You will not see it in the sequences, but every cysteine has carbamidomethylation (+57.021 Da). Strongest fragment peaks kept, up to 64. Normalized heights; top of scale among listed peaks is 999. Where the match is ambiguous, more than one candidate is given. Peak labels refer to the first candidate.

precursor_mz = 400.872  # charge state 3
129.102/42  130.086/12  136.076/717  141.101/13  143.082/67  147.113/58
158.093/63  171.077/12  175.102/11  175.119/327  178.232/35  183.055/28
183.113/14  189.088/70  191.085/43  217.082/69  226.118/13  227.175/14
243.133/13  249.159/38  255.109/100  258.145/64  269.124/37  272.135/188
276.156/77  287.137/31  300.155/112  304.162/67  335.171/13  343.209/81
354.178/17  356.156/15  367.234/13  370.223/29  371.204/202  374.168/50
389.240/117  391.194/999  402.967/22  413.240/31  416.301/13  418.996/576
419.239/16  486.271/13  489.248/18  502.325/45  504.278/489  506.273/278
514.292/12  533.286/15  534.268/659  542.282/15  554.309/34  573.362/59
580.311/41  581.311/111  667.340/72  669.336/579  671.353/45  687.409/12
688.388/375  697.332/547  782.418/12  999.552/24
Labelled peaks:
- y3, 391.194
- imm. Y, 136.076
- b4, 534.268
- a5, 669.336
- b5, 697.332
- y4, 504.278
- y1, 175.119
- a4, 506.273
- b3, 371.204
- b2, 272.135
- b2-NH3, 255.109
- a3, 343.209
- y5, 667.340
- int. SE-CO, 189.088
- int. SE, 217.082
- y2, 304.162
- y1-NH3, 158.093
- y3-NH3, 374.168
- y2-NH3, 287.137
- b3-NH3, 354.178
- int. RVY, 419.239
- y4-H2O, 486.271
Match: DRVYYISER
Conf.: confident
Next best: nothing close
Modified residues: none | Elemental formula: C53H81N15O17 | Explained intensity: 71% | Precursor neutral mass: 1199.594 Da | Order taken from the database: D1-R2

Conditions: Species listed for the study: Spodoptera frugiperda and Trichoplusia ni. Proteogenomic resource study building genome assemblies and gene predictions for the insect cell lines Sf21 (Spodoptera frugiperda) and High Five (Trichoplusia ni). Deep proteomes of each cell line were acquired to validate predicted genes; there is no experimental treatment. Sample details: strain: High Five; material: cells; extract: tryptic peptides, high pH reversed-phase prefractionated; method: MaxQuant Andromeda peak list, HCD FTMS. Protease: trypsin. Where isotope peaks gave a fragment's charge, it was converted to its singly charged m/z.